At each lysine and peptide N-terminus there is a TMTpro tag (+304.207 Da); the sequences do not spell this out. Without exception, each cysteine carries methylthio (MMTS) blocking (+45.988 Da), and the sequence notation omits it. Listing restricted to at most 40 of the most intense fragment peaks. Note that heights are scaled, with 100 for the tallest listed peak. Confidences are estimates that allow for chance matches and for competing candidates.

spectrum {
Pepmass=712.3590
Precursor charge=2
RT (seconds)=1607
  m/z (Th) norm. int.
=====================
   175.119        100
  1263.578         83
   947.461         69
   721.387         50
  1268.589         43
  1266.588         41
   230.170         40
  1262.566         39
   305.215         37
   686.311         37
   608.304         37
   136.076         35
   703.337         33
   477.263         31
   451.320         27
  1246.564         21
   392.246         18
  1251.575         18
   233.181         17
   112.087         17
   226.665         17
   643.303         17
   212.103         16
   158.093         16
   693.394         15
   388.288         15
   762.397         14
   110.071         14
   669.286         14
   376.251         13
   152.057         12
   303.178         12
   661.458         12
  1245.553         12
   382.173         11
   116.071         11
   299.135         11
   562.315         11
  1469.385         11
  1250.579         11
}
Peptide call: GDMLPNSTER
Reliability: 70%
Observed mass: 1422.703 Da
Fragment annotation:
175.119 → y1
947.461 → y8
721.387 → b4
305.215 → tag ion
686.311 → y6-17
608.304 → b3
703.337 → y6
477.263 → b2
112.087 → immonium R-17
158.093 → y1-17
693.394 → a4
299.135 → internal PNS

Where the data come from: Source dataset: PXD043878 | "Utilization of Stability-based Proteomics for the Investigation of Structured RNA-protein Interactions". The biological material was derived from Homo sapiens. Conditions of this sample: strain: LNCaP; material: nuclear lysate. Proteins were proteolysed with trypsin. Instrument: Orbitrap Exploris 480; fragmentation: HCD.